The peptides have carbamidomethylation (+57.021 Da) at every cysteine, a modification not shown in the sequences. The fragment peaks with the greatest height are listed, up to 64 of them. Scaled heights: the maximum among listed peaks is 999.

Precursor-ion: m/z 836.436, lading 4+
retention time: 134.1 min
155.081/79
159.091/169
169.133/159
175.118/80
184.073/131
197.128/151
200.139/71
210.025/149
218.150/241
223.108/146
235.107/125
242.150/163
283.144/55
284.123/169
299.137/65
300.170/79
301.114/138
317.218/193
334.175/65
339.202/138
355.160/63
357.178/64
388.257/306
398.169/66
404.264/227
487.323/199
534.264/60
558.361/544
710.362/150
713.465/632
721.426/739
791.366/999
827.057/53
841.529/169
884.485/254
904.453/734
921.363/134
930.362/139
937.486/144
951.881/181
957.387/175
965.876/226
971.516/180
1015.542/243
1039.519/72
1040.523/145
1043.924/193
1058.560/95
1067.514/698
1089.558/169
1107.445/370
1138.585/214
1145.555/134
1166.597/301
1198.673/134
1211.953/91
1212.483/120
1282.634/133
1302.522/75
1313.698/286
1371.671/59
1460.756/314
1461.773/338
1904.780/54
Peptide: RDQYLDIYVFGVGNEIFDEDIQPLVTKR
Estimated confidence: probable
Could also be: nothing close
Elemental formula: C152H232N38O47
Calculated monoisotopic mass: 3341.6932 Da
Intensity explained: 43%
Species: Salmo salar
Stretches of unproven order: R1-D6, G11-V12, G13-I16, E19-I21, P23-V25, T26-K27
Peak labels: 175.118 [y(1)], 404.264 [y(3)], 713.465 [y(6)], 841.529 [y(7)], 1198.673 [y(10)], 1313.698 [y(11)], 1460.756 [y(12)], 937.486 [y(16)++], 1015.542 [y(18)++], 1138.585 [y(20)++], 791.366 [b(6)], 904.453 [b(7)], 1067.514 [b(8)], 534.264 [b(8)++], 1166.597 [b(9)], 1039.519 [a(8)], 301.114 [int. GNE], 339.202 [int. IQP], 357.178 [int. NEI]

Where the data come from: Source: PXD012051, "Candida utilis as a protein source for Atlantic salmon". Derived from Salmo salar. Enzyme used for proteolysis: trypsin. Data acquired on Q Exactive.